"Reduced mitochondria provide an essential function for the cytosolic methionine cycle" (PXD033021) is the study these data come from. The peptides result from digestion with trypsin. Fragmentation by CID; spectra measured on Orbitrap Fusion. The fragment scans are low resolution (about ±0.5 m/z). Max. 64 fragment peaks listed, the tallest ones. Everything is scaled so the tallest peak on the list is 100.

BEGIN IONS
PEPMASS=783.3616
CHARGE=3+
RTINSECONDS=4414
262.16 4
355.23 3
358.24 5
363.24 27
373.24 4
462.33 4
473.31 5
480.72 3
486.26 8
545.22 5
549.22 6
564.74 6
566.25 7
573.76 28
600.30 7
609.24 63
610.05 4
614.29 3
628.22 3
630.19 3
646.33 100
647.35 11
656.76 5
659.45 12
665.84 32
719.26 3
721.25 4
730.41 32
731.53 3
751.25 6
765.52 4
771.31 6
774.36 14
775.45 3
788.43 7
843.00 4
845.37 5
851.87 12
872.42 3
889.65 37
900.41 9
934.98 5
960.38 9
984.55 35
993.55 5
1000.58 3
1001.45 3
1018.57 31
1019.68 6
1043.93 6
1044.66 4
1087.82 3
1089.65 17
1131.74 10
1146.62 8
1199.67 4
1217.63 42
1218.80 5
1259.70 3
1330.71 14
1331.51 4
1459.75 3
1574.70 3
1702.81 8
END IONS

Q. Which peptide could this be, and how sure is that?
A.
1. (tmt)-GADGEEGDEGALEDQPSVTSR - 99%

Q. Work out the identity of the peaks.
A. 646.33 (y6) | 609.24 (b11^2) | 1217.63 (b11) | 889.65 (y8) | 984.55 (b18-H2O^2) | 665.84 (b12^2) | 730.41 (b13^2) | 1018.57 (y9) | 573.76 (b10^2) | 363.24 (y3) | 1089.65 (b9) | 774.36 (y7) | 1330.71 (b12) | 851.87 (b15^2) | 659.45 (b5) | 647.35 (y6 13C) | 1131.74 (y10) | 900.41 (b16^2) | 960.38 (b8) | 1146.62 (b10) | 1702.81 (b15) | 566.25 (y10^2) | 788.43 (b6) | 600.30 (b11-H2O^2) | 549.22 (y5) | 1019.68 (y9 13C) | 358.24 (b2) | 1218.80 (b11 13C) | 934.98 (b17-H2O^2) | 473.31 (b3) | 993.55 (b18^2) | 462.33 (y4) | 1331.51 (b12 13C) | 843.00 (b15-H2O^2) | 262.16 (y2) | 1199.67 (b11-H2O) | 872.42 (y8-NH3) | 1087.82 (b20^2) | 1000.58 (y9-H2O) | 775.45 (y7 13C) | 1459.75 (b13) | 1574.70 (b14) | 1259.70 (y12)

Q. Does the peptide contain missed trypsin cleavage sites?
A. No missed sites.

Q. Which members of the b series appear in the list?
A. b2, b3, b5, b6, b8, b9, b10, b11, b12, b13, b14, b15, b16, b18 and b20.